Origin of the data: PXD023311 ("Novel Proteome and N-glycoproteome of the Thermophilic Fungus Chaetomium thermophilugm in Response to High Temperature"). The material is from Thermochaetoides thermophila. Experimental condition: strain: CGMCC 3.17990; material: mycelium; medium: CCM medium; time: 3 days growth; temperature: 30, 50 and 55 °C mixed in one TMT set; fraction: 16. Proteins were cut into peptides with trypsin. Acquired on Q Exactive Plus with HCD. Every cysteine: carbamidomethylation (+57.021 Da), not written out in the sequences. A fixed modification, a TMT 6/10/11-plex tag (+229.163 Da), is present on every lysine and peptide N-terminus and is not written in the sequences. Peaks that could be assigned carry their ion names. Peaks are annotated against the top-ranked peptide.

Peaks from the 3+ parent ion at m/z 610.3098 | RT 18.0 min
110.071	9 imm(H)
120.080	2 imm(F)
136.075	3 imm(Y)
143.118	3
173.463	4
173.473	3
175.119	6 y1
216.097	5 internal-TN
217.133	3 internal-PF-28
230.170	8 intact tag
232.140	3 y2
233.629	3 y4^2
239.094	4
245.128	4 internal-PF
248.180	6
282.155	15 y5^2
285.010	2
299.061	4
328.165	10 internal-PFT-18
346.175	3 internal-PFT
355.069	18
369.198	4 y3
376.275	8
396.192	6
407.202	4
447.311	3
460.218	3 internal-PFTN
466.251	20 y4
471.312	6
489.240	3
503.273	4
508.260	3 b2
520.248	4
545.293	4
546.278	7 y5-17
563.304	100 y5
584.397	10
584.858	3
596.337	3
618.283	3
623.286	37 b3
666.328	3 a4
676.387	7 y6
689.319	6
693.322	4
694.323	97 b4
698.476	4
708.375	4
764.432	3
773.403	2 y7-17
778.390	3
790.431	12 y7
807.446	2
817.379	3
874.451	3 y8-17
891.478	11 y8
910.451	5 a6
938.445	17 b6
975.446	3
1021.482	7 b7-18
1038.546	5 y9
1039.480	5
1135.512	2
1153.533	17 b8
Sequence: DYDAPFTNIPPHGR [99%]
Formula: C80[13C]4H122N21[15N]O24; Precursor error: -1.7 ppm; Bond coverage: 12 of 13; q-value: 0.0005; Protein's organism: Chaetomium thermophilum